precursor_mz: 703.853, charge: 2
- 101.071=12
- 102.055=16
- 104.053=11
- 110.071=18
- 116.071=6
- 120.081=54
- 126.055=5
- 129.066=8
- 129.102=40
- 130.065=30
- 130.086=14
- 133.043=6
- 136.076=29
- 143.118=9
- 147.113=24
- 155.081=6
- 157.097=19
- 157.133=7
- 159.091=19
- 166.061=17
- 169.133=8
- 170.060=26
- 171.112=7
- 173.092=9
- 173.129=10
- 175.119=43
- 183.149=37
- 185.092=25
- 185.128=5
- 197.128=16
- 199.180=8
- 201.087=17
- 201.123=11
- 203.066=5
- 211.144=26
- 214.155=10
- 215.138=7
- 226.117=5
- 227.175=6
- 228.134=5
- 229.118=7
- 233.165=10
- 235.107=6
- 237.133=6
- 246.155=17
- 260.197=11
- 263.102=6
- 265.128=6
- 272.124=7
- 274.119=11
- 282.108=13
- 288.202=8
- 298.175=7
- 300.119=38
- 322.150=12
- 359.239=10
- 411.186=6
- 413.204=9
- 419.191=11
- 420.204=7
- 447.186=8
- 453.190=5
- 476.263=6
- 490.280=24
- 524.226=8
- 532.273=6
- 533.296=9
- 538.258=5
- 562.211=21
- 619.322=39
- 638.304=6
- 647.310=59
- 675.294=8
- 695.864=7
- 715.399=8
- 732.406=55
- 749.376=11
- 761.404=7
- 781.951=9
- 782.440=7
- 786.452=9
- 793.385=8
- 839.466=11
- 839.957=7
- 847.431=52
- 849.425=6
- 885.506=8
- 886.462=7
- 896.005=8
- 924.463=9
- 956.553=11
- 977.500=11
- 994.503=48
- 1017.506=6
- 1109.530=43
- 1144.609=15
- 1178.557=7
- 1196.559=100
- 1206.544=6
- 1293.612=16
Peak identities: [(175.12, "y1+ +R"), (288.20, "y2+ +L"), (359.24, "y3+ +A"), (490.28, "y4+ +M"), (619.32, "y5+ +E"), (732.41, "y6+ +I"), (847.43, "y7+ +D"), (994.50, "y8+ +F"), (1109.53, "y9+ +D"), (1196.56, "y10+ +S"), (1293.61, "y11+ +P"), (647.31, "y11++"), (211.14, "b2+ +LP"), (298.18, "b3+ +S"), (413.20, "b4+ +D"), (675.29, "b6+ +FD"), (1178.56, "y10-H2O+"), (638.30, "y11-H2O++"), (183.15, "a2+"), (157.10, "internal PS-CO"), (157.13, "internal AL-CO"), (185.09, "internal PS"), (185.13, "internal AL"), (201.12, "internal DI-CO"), (203.07, "internal SD"), (229.12, "internal DI"), (235.11, "internal DF-CO"), (263.10, "internal DF"), (282.11, "internal PSD-H2O"), (300.12, "internal PSD"), (447.19, "internal PSDF"), (562.21, "internal PSDFD"), (102.06, "imm(E)"), (104.05, "imm(M)"), (120.08, "imm(F)")]
Suggested sequence: LPSDFDIEMALR [0.99]
Modified residues: none; Formula: C62H99N15O20S; Share of listed intensity explained: 55%; Order not fixed by the main ion series: none

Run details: Species sampled: Homo sapiens. Experimental condition: material: ejaculated spermatozoa. The proteins had been digested by trypsin. Ion dissociation was performed by HCD.